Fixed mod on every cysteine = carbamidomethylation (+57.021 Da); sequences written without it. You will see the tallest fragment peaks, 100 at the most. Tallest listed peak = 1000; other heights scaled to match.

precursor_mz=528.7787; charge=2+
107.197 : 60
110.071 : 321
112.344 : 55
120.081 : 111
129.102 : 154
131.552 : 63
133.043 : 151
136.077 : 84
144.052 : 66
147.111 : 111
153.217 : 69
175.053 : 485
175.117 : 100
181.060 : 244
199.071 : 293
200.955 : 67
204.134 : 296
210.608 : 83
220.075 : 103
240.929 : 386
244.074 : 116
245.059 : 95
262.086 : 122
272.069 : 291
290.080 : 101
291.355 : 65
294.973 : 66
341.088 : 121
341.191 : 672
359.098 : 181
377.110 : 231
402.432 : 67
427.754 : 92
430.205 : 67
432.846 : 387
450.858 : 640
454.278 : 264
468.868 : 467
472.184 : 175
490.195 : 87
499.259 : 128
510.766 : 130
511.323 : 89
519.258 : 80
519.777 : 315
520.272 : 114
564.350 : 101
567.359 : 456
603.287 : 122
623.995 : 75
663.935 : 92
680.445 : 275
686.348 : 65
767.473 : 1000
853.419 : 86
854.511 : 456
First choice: [Acetyl]-CSSILLHGK
How sure: 99%
Mods: acetylation on the N-terminus; Monoisotopic mass: 1055.5434 Da; Precursor error: -0.5 ppm; Cleavages seen: 8 of 8; Organism: Homo sapiens; Precursor neutral mass: 1055.543 Da; Residues the ladder does not order: none
Peak identities: 110.071 -> Imm-H, 129.102 -> y1-H2O+, 133.043 -> Imm-C(cam), 147.111 -> y1+, 175.053 -> a1+, 204.134 -> y2+, 262.086 -> a2+, 272.069 -> b2-H2O+, 290.080 -> b2+, 341.191 -> y3+, 359.098 -> b3-H2O+, 377.110 -> b3+, 427.754 -> y8++, 454.278 -> y4+, 472.184 -> b4-H2O+, 490.195 -> b4+, 519.777 -> p-H2O++, 520.272 -> p-NH3++, 567.359 -> y5+, 603.287 -> b5+, 680.445 -> y6+, 767.473 -> y7+, 853.419 -> b7+, 854.511 -> y8+

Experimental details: Sample: Homo sapiens. Digest: trypsin. The technique used to fragment the peptides was HCD.